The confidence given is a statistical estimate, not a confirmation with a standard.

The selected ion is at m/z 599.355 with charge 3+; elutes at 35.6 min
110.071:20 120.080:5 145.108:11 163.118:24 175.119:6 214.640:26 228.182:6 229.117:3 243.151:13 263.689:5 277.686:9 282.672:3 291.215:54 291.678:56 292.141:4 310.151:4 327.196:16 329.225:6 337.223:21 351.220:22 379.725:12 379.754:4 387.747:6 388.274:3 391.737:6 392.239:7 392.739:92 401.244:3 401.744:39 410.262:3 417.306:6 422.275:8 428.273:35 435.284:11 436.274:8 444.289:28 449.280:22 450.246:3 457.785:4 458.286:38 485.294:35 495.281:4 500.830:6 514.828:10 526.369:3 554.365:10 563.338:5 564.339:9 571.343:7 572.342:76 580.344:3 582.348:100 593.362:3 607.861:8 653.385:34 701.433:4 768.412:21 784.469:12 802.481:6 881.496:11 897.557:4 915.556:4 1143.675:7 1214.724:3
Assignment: (itraq4)-K(itraq4)HFTILDAPGHK(itraq4), 0.99
Mods: an iTRAQ 4-plex tag on the N-terminus, an iTRAQ 4-plex tag on K1 and an iTRAQ 4-plex tag on K12
Share of listed intensity explained: 80%
Precursor neutral mass: 1795.043 Da
Residues whose order the peaks leave open: none
Ion assignments:
110.07  immonium H
120.08  immonium F
145.11  cleaved tag
214.64  y2 2+
229.12  internal LD
243.15  y3 2+
277.69  b2 2+
291.22  y1
291.68  y4 2+
292.14  internal PGH
327.20  y5 2+
351.22  b3 2+
392.74  b4-H2O 2+
401.74  b4 2+
410.26  y2-H2O
417.31  b1
428.27  y2
449.28  b5-H2O 2+
458.29  b5 2+
485.29  y3
514.83  b6 2+
526.37  a2
554.37  b2
563.34  b7-H2O 2+
564.34  y4-H2O
572.34  b7 2+
582.35  y4
607.86  b8 2+
653.39  y5
701.43  b3
768.41  y6
784.47  b4-H2O
802.48  b4
881.50  y7
897.56  b5-H2O
915.56  b5
1143.68  b7

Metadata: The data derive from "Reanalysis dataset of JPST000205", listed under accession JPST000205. organism=Homo sapiens. Conditions of this sample: strain: HCT116; material: cells; health: colorectal cancer; itraq mix: metastatic clone (116, 117) vs non-metastatic parent clone (114, 115). Proteolysis was carried out with trypsin. Recorded on LTQ Orbitrap Velos.